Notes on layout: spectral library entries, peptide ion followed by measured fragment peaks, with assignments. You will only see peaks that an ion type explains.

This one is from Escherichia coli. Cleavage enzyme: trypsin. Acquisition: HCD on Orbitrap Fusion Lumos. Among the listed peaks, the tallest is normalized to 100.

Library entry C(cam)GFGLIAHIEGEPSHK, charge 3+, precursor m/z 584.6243
190.0651; 9 a2 / 218.0601; 29 b2 / 337.1342; 9 a3 / 365.1293; 35 b3 / 428.7120; 11 b8²⁺ / 468.2588; 23 y4 / 517.2591; 16 y9²⁺ / 552.7778; 18 y10²⁺ /
578.6219; 53 precursor-H2O³⁺ / 609.3196; 28 y11²⁺ / 654.3232; 14 y6 / 665.8622; 14 y12²⁺ / 685.3674; 10 y13-H2O²⁺ / 694.3729; 100 y13²⁺ / 767.9076; 60 y14²⁺ / 783.3663; 25 y7 /
796.4182; 25 y15²⁺ / 896.4505; 21 y8 / 1033.5110; 12 y9 / 1104.5471; 9 y10
ID confidence: 99%